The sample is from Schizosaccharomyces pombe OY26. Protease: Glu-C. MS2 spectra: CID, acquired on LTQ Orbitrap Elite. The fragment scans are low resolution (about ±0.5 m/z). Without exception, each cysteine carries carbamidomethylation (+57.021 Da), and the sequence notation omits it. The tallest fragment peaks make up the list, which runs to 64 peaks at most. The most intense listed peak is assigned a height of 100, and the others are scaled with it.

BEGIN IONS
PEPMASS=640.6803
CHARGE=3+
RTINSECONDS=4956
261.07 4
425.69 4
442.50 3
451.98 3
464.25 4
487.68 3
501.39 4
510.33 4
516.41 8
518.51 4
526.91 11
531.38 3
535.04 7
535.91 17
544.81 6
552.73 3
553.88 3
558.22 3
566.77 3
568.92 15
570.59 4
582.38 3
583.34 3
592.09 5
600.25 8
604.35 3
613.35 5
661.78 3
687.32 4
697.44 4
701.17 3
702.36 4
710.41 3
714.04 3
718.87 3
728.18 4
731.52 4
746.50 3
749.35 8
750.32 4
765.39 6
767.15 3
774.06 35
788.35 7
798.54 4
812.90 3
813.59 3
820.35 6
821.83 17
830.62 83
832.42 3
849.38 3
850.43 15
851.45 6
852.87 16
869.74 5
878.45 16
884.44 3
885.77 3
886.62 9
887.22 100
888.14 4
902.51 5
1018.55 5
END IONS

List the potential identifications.
MKLNISYPANGTQKLIE (confidence 99%)

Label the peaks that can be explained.
261.07: y2; 516.41: b14^3+; 526.91: y10-H2O^2+; 535.91: y10^2+; 566.77: b10^2+; 583.34: b5-NH3; 600.25: b5; 613.35: y5-NH3; 687.32: b6; 774.06: b14^2+; 788.35: y7; 830.62: b15^2+; 832.42: b7-H2O; 850.43: b7; 851.45: b7 13C; 878.45: b16-NH3^2+ or b16-H2O^2+; 887.22: b16^2+; 902.51: y8; 1018.55: b9

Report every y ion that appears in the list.
y2, y7, y8 and y10.